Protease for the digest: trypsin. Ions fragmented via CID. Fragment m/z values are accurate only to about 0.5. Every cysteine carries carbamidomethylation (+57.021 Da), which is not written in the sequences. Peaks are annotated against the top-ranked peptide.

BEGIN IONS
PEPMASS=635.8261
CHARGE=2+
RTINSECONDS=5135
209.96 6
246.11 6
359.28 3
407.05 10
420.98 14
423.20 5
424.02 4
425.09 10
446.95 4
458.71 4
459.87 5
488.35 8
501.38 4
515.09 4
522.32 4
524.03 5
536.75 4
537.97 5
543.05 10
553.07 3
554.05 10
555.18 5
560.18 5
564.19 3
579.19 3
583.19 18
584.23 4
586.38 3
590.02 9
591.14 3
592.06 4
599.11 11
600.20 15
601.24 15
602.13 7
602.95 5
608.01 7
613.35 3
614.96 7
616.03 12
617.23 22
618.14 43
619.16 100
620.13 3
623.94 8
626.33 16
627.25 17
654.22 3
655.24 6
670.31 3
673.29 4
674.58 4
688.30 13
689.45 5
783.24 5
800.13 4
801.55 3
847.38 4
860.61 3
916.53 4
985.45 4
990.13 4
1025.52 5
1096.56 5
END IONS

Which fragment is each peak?
y2+ +AR = 246.11 | y3+ +L = 359.28 | y4+ +E = 488.35 | y5+ +E = 617.23 | y6+ +A = 688.30 | b5+ = 583.19 | b6+ +A = 654.22 | b7+ +E = 783.24 | b9+ +EL = 1025.52 | b10+ +A = 1096.56 | y5-NH3+ = 600.20 | y6-H2O+ = 670.31 | a6+ = 626.33 | b5+ 13C = 584.23 | y6+ 13C = 689.45

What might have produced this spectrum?
[Gln->pyro-Glu]-QIMNLAEELAR
Confidence: high